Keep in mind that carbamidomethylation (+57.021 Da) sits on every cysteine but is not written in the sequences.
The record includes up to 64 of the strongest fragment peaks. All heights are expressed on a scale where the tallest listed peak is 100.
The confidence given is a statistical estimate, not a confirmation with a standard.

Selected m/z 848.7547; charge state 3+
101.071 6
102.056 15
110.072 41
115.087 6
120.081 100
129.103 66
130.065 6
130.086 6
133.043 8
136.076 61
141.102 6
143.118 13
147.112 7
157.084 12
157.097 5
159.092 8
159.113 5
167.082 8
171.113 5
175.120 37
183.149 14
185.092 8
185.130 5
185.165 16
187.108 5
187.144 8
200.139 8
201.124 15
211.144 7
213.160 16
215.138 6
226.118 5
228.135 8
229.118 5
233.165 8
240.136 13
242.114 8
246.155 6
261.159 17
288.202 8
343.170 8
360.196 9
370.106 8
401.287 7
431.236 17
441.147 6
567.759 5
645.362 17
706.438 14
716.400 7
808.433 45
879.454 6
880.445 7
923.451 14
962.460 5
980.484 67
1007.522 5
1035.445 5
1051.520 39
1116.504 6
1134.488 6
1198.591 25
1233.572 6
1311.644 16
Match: QKSSDESCLVVLFAGDYTIANAR
Estimated confidence: confident
Competing matches: none
Mods: only the fixed ones | Formula: C109H174N30O38S | Explained intensity: 64% | Bond coverage: 13 of 22 | Source protein: Protein XRP2 (RP2, O75695) | Species: Homo sapiens | Measured neutral mass: 2543.242 Da | Stretches of unproven order: Q1-L9, T18-I19
Peak labels:
mz,ion
175.120,y1
246.155,y2
360.196,y3
431.236,y4
645.362,y6
808.433,y7
923.451,y8
980.484,y9
1051.520,y10
1198.591,y11
1311.644,y12
1035.445,b9
1134.488,b10
567.759,b10 2+
1233.572,b11
343.170,y3-NH3
962.460,y9-H2O
240.136,b2-NH3
120.081,b2-H2O 2+
1116.504,b10-H2O
101.071,a1
185.130,int. IA
185.165,int. LV-CO
187.144,int. TI-CO
213.160,int. LV
215.138,int. TI
233.165,int. LF-CO
261.159,int. LF
102.056,imm. E
133.043,imm. C(cam)
136.076,imm. Y

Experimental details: The specimen is from Homo sapiens. Cleavage enzyme: trypsin. Fragmentation was done with HCD.